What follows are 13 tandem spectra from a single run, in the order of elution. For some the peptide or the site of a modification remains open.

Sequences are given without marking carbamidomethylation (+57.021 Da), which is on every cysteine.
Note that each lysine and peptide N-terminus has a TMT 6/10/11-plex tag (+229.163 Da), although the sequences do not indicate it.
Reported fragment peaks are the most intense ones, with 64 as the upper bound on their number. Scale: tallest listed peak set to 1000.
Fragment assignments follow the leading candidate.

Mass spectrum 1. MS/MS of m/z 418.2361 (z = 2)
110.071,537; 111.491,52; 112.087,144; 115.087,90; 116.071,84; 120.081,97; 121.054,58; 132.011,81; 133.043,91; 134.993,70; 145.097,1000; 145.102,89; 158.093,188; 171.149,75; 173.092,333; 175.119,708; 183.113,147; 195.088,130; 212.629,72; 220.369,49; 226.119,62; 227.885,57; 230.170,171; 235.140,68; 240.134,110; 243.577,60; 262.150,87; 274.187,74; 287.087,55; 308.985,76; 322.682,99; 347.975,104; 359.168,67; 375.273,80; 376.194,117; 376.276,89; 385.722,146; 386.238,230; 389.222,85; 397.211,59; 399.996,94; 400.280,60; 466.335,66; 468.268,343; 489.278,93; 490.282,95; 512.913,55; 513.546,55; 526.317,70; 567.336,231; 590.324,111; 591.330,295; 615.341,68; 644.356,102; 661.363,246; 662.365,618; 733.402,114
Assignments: nothing assigned
Top hit: no confident match

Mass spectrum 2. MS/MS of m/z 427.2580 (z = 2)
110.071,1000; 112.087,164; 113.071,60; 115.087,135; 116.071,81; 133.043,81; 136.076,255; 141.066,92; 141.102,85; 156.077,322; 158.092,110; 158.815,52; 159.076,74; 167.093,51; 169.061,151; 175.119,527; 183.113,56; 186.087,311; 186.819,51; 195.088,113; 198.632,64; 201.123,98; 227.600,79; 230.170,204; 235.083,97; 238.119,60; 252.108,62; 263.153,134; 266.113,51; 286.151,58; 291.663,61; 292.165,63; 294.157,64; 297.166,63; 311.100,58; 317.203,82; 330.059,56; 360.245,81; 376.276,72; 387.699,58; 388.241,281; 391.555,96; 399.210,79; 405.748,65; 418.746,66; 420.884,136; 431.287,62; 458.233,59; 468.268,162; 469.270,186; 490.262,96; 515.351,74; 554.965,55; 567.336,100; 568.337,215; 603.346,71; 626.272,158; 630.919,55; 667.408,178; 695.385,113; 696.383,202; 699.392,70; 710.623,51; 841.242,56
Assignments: nothing assigned
Top hit: unknown

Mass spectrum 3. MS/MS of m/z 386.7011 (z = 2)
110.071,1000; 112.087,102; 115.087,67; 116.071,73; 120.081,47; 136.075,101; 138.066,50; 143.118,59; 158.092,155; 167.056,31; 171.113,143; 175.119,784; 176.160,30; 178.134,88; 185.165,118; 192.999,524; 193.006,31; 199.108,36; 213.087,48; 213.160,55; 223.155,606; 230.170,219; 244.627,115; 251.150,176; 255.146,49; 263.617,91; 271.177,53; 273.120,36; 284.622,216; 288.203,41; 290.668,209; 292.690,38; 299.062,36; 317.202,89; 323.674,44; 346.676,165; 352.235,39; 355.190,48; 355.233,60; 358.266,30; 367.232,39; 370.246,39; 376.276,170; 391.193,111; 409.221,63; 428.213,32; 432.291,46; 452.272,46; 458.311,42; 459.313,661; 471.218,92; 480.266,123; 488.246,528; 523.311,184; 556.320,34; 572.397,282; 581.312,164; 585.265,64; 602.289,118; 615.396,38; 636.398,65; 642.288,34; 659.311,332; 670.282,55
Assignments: nothing assigned
Top hit: no peptide assigned

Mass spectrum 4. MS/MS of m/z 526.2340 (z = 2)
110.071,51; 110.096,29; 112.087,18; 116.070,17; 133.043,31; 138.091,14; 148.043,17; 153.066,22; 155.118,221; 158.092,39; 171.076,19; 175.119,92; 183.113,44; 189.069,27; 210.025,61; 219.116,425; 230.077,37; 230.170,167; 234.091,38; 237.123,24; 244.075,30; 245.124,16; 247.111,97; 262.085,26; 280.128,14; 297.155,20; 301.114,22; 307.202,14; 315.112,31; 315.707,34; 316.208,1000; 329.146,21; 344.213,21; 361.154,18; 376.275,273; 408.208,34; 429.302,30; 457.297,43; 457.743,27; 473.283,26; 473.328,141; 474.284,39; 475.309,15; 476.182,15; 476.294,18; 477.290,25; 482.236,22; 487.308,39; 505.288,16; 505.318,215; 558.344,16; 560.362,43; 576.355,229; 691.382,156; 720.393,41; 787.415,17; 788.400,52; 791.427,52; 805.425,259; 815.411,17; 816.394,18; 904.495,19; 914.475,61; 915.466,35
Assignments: nothing assigned
Top hit: no reliable match

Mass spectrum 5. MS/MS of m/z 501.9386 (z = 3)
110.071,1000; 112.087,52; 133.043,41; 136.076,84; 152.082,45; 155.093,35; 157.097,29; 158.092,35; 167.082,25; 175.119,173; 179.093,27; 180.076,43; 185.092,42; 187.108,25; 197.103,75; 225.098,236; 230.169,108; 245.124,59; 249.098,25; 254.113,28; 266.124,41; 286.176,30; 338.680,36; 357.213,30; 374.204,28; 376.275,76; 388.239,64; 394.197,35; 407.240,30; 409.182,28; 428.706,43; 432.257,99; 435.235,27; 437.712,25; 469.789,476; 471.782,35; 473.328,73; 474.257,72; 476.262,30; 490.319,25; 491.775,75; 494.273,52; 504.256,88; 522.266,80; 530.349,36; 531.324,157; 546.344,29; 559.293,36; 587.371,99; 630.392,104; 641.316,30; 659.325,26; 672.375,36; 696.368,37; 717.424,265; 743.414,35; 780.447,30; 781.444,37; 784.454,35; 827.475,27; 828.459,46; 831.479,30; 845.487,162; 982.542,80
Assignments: nothing assigned
Top hit: no confident match

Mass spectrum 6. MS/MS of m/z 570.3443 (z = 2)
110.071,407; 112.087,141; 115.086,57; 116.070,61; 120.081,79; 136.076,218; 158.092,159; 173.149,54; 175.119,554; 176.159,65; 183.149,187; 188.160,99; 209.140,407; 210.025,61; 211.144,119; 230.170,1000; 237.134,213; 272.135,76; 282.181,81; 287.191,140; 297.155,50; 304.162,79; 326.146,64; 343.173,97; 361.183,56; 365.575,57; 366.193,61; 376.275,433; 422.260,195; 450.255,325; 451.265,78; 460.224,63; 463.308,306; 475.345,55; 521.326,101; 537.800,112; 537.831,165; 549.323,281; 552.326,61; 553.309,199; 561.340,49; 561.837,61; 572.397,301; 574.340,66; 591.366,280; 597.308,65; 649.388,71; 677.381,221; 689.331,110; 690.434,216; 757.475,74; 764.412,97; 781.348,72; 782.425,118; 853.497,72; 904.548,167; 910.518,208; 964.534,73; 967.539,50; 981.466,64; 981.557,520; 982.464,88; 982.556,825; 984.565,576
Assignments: nothing assigned
Top hit: no confident match

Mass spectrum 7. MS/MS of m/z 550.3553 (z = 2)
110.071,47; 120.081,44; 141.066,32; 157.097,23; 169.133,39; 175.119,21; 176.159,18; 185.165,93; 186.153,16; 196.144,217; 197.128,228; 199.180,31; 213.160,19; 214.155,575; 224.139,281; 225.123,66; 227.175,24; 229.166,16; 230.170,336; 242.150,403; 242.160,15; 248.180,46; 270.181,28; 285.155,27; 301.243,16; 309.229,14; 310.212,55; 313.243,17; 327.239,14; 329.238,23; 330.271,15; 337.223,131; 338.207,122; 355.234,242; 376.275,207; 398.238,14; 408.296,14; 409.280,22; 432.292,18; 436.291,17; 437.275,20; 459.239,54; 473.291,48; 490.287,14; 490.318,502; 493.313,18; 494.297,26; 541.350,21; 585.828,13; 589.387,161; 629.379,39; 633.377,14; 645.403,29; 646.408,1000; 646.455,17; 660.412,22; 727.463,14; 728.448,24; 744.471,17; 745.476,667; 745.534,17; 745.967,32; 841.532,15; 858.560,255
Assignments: nothing assigned
Top hit: no confident match

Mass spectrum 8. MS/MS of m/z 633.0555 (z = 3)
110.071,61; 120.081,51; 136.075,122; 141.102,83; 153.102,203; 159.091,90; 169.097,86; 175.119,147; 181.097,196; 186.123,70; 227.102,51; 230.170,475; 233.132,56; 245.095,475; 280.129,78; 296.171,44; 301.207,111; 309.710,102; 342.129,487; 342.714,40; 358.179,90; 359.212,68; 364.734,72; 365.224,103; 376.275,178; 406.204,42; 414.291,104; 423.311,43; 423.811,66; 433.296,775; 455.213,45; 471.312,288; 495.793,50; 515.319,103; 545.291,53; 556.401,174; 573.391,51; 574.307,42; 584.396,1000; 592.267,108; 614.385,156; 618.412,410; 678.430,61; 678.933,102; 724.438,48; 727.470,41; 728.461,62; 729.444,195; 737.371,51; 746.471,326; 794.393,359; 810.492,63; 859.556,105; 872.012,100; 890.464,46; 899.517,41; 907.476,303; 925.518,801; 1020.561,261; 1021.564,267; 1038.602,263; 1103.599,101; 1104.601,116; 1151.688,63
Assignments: nothing assigned
Top hit: no peptide assigned
Several fragments fit a peptide of similar m/z: WVVIGDENYGEGSSR (3+), giving 175.119 (y1); 406.204 (y4); 515.319 (b2); 592.267 (y6); 614.385 (b3); 727.470 (b4); 899.517 (b6)

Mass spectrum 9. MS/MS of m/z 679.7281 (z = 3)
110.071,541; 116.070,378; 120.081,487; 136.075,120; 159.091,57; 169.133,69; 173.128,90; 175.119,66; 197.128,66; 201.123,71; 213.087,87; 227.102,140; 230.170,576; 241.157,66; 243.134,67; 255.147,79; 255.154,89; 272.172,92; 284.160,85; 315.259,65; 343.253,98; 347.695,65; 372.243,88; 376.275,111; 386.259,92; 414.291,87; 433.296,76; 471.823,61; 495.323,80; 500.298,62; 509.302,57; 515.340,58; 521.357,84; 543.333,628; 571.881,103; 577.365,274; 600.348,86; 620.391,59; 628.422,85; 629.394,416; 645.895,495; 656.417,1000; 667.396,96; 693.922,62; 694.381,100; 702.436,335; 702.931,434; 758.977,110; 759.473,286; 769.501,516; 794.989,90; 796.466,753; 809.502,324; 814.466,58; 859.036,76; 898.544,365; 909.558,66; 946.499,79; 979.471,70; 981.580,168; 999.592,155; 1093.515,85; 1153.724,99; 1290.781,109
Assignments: nothing assigned
Top hit: no reliable match
Several fragments fit a peptide of similar m/z: IAELLETVTLIHKPVSLQPR (4+), giving 175.119 (y1); 272.172 (y2); 414.291 (b2); 543.333 (b3); 600.348 (y5); 656.417 (b4); 769.501 (b5); 796.466 (y7); 898.544 (b6); 999.592 (b7); 1153.724 (y8); 1290.781 (y9)

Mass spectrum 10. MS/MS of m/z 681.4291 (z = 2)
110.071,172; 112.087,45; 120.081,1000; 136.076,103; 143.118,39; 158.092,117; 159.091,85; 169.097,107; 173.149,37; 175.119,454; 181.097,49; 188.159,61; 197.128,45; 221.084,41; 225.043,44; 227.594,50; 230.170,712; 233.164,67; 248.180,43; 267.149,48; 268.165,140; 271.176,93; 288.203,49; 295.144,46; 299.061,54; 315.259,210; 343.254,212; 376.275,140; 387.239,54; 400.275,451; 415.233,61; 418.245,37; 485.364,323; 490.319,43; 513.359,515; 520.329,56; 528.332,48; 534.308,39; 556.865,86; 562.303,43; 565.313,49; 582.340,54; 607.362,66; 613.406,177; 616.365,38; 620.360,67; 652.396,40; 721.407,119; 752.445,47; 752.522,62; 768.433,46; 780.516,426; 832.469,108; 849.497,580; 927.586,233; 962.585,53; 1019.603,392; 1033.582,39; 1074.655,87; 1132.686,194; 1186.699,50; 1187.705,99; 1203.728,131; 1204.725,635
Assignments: 112.087 (R-NH3 immonium); 159.091 (W immonium); 230.170 (whole tag); 315.259 (a1); 343.254 (b1); 376.275 (y1); 400.275 (b2); 485.364 (a3); 513.359 (b3); 832.469 (y4-NH3); 849.497 (y4); 962.585 (y5); 1019.603 (y6)
Top hit: LGLRWMK
Estimated probability: 20%
Lower-ranked matches: IAVWMRK 5%; anything else 75%
More than one sequence is compatible with the scan.

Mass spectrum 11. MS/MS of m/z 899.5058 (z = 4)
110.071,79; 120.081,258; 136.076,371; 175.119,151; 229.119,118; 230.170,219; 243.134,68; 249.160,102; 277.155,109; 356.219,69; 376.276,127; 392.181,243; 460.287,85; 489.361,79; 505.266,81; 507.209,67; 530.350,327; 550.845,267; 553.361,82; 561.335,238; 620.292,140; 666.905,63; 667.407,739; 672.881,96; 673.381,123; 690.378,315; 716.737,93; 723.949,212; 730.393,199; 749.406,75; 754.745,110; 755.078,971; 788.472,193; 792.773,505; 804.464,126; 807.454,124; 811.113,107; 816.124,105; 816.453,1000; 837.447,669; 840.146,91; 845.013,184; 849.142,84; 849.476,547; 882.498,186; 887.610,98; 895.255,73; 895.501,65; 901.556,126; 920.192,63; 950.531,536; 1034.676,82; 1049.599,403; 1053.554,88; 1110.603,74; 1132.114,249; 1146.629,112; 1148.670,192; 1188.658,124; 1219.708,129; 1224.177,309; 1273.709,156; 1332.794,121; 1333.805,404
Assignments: nothing assigned
Top hit: no reliable match

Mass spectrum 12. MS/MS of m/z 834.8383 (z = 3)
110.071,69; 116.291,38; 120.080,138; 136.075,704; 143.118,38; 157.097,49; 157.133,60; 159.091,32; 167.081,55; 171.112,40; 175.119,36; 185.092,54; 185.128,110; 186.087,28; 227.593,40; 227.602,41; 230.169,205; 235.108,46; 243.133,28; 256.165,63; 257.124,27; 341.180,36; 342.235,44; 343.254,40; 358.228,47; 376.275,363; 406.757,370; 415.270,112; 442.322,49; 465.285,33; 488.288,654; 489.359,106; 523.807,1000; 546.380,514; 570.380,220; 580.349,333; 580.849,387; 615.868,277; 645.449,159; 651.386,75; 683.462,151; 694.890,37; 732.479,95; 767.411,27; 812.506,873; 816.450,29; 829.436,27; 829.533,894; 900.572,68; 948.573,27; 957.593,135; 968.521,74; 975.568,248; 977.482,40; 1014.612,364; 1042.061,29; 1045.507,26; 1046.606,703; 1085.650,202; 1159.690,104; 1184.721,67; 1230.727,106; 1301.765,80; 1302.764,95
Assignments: nothing assigned
Top hit: no peptide assigned

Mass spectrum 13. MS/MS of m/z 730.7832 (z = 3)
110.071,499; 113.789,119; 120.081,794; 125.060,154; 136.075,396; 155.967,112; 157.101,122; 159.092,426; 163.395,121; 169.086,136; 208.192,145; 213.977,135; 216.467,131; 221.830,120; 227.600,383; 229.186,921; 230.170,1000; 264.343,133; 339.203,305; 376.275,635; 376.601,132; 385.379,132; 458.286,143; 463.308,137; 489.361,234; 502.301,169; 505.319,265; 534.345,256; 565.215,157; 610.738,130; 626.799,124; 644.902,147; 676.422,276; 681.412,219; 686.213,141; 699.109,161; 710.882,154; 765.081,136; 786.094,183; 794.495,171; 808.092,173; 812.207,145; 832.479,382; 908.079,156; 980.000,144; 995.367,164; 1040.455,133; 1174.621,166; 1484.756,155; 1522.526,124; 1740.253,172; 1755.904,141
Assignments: 120.081 (F immonium); 230.170 (whole tag); 339.203 (int PLQ); 376.275 (y1); 463.308 (y2); 534.345 (y3); 681.412 (y4); 794.495 (y5); 832.479 (b6)
Top hit: GMTLVTPLQLLLFASK
Estimated probability: 80%
Lower-ranked matches: anything else 20%

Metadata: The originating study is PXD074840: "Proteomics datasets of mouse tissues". Organism(s): Mus musculus. Conditions of this sample: strain: C57BL/6N; sex: male and female mixed in TMT set. Enzyme used for proteolysis: trypsin. Data were collected with HCD fragmentation on Orbitrap Exploris 240.